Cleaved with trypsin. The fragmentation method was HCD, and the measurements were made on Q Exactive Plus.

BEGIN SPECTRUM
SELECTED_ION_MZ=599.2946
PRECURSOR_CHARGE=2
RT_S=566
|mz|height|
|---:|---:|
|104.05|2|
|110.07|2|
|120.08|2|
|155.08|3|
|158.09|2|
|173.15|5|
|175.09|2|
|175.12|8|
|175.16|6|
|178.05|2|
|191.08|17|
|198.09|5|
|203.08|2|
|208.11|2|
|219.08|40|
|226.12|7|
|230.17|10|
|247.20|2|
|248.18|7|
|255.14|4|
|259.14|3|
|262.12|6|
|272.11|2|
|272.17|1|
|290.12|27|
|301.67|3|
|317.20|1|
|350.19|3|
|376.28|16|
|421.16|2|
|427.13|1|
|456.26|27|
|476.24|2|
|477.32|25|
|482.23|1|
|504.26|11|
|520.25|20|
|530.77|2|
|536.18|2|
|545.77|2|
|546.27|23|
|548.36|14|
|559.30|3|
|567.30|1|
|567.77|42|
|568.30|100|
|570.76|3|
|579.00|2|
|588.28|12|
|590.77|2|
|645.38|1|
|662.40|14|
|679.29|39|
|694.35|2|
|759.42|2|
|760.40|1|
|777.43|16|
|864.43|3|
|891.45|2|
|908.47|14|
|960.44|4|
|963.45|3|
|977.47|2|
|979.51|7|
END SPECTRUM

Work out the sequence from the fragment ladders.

The uncharged mass of the precursor at m/z 599.2946 (2+) is 1196.575 Da.

The y-ion series, read from the C-terminus, with a start of 19.018 (water plus a proton):
y1 376.28: +357.26 = K(+229.16)
y2 477.32: +101.04 = T
y3 548.36: +71.04 = A
y4 662.40: +114.04 = N
y5 777.43: +115.03 = D
y6 908.47: +131.04 = M
y7 979.51: +71.04 = A
Delta (MH+ - last y): 218.07 = tentatively A + M(+15.99), or M + S, order unknown

b series, reading in from the N-terminus, initial value a proton (1.007):
b2 219.08: +218.07 = tentatively A + M(+15.99), or M + S, order unknown
b3 290.12: +71.04 = A
b4 421.16: +131.04 = M
b5 536.18: +115.02 = D

Combined: <gap 218.07>AMDNATK[+229.1629]. These steps give only the mass of each gap.

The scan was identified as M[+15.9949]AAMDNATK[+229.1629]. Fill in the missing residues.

The gap of 218.07 is M[+15.9949]A, calculated 218.073.
Calculated mass 1196.573 Da; observed 1196.575 Da.

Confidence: secure
Peaks accounted for:
104.05	immonium M
155.08	b(2)-CH4SO
191.08	a(2)
219.08	b(2)
226.12	b(3)-CH4SO
230.17	cleaved tag
262.12	a(3)
272.11	b(3)-H2O
290.12	b(3)
376.28	y(1)
421.16	b(4)
477.32	y(2)
536.18	b(5)
548.36	y(3)
567.30	parent-CH4SO++
645.38	y(4)-NH3
662.40	y(4)
759.42	y(5)-H2O
760.40	y(5)-NH3
777.43	y(5)
891.45	y(6)-NH3
908.47	y(6)
979.51	y(7)